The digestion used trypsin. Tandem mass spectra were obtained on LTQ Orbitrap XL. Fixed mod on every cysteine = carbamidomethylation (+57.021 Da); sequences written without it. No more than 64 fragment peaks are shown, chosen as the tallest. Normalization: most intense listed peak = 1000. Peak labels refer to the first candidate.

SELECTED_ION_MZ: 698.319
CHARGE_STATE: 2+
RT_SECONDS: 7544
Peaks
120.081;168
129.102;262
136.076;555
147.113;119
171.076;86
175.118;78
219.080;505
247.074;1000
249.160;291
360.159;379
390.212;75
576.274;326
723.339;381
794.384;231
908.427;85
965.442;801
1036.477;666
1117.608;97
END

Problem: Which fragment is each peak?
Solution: immonium F (120.081), y1 (175.118), a2 (219.080), b2 (247.074), b3 (360.159), y4 (390.212), y6 (576.274), y7 (723.339), y8 (794.384), y9 (908.427), y10 (965.442), y11 (1036.477)

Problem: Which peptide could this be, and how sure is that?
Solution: DMLAGNAFGEAGSR, firm

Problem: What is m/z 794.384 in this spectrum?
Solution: That peak, m/z 794.384, is y8: the last 8 residues (AFGEAGSR), charge 1+.

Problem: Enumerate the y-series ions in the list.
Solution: y1, y4, y6, y7, y8, y9, y10 and y11.

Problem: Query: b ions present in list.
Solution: b2 and b3.